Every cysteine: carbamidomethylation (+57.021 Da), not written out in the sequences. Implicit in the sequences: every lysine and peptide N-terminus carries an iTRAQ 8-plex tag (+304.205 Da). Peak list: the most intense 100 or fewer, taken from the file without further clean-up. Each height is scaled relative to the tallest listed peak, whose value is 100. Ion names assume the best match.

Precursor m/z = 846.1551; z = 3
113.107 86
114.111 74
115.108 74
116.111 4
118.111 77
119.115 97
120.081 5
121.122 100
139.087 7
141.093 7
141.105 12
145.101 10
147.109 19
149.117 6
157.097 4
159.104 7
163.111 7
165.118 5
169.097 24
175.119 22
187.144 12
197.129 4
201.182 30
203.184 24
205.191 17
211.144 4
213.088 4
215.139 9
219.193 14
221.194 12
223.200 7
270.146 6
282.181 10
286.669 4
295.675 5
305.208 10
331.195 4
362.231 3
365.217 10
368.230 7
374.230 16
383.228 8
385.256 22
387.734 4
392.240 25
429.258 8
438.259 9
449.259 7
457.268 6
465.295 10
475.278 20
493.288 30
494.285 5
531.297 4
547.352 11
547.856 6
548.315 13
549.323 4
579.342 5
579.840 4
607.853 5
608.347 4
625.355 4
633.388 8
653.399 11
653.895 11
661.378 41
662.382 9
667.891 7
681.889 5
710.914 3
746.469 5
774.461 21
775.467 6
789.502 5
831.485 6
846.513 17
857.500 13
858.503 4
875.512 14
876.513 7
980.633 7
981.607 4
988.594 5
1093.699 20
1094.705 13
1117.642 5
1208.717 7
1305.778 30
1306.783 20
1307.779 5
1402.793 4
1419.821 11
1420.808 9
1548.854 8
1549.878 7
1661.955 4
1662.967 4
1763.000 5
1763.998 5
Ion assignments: 113.107 -> reporter | 114.111 -> reporter | 115.108 -> reporter | 116.111 -> reporter | 118.111 -> reporter | 119.115 -> reporter | 121.122 -> reporter | 169.097 -> int PA | 175.119 -> y(1) | 187.144 -> int IT-28 | 197.129 -> int IT-18 | 211.144 -> int PL | 213.088 -> int PD | 215.139 -> int IT | 270.146 -> int TPA | 282.181 -> int PAI | 368.230 -> y(3)-17 | 383.228 -> int TPAI | 385.256 -> y(3) | 392.240 -> b(1) | 465.295 -> a(2) | 475.278 -> b(2)-18 | 493.288 -> b(2) | 531.297 -> y(4)-17 | 547.352 -> y(6)(2+) | 547.856 -> y(6)(2+) M+1 | 548.315 -> y(4) | 549.323 -> y(4) M+1 | 625.355 -> int PAITLE | 633.388 -> a(4) | 653.399 -> y(8)(2+) | 653.895 -> y(8)(2+) M+1 | 661.378 -> b(4) | 662.382 -> b(4) M+1 | 746.469 -> a(5) | 774.461 -> b(5) | 775.467 -> b(5) M+1 | 831.485 -> y(11)(2+) | 857.500 -> b(6)-18 | 858.503 -> b(6)-18 M+1 | 875.512 -> b(6) | 876.513 -> b(6) M+1 | 980.633 -> y(5) | 988.594 -> b(7) | 1093.699 -> y(6) | 1094.705 -> y(6) M+1 | 1117.642 -> b(8) | 1208.717 -> y(7) | 1305.778 -> y(8) | 1306.783 -> y(8) M+1 | 1307.779 -> y(8) M+2 | 1402.793 -> y(9)-17 | 1419.821 -> y(9) | 1548.854 -> y(10) | 1661.955 -> y(11) | 1662.967 -> y(11) M+1 | 1763.000 -> y(12) | 1763.998 -> y(12) M+1
Potential peptides:
1) STPAITLENPDIKYPLR	high
Mods: only the fixed ones; Molecular formula: C101[13C]14H190N28[15N]2O33; Monoisotopic mass: 2535.4522 Da; Mass error: -3.4 ppm; Intensity explained: 75%; Backbone bonds with an ion: 14 of 16; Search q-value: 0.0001; Stretches of unproven order: P3-A4, P15-L16

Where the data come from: The sample was taken from Capra hircus. Recorded for this sample: strain: Anhui white goat; material: ovary; itraq mix: prepubertal and pubertal ovaries. The digestion used trypsin. Measured on Q Exactive HF.